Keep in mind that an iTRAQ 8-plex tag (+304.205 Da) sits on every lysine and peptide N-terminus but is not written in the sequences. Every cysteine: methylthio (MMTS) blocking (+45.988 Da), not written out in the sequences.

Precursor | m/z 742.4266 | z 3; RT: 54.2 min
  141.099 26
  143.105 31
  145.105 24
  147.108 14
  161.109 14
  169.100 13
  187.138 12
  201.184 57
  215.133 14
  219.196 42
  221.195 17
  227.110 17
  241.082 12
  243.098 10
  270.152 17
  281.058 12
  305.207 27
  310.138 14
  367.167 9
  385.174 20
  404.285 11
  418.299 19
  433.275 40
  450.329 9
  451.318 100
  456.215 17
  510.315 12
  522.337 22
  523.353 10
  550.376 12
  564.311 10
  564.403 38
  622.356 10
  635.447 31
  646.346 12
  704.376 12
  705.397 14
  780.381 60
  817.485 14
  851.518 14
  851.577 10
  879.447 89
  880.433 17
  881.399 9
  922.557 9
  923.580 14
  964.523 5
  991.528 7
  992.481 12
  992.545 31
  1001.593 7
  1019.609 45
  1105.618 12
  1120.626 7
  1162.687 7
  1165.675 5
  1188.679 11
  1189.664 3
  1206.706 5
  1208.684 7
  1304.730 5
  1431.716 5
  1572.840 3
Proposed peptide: QMTDVLLTPATDALK - near certain
Chemical formula: C84[13C]14H169N23[15N]2O30S
Calculated mass: 2224.2598 Da
Bonds covered: 12 of 14
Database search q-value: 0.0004
Source protein: Nuclear pore complex protein Nup93 (NUP93, Q8N1F7)
Protein's organism: Homo sapiens
Observed mass: 2224.258 Da
Order not fixed by the main ion series: T3-D4, T11-D12
Ion assignments: 385.17 is internal PATD | 433.28 is b1 | 451.32 is y1 | 510.32 is y7²⁺ | 564.31 is b2 | 564.40 is y2 | 635.45 is y3 | 780.38 is b4 | 851.52 is y5 | 879.45 is b5 | 922.56 is y6 | 992.55 is b6 | 1001.59 is y7-H2O | 1019.61 is y7 | 1105.62 is b7 | 1188.68 is b8-H2O | 1189.66 is b8-NH3 | 1572.84 is b12-H2O

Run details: Organism of origin: Homo sapiens. Sample details: strain: Calu-3; material: cells. The digest was prepared with trypsin. MS used: TripleTOF 5600.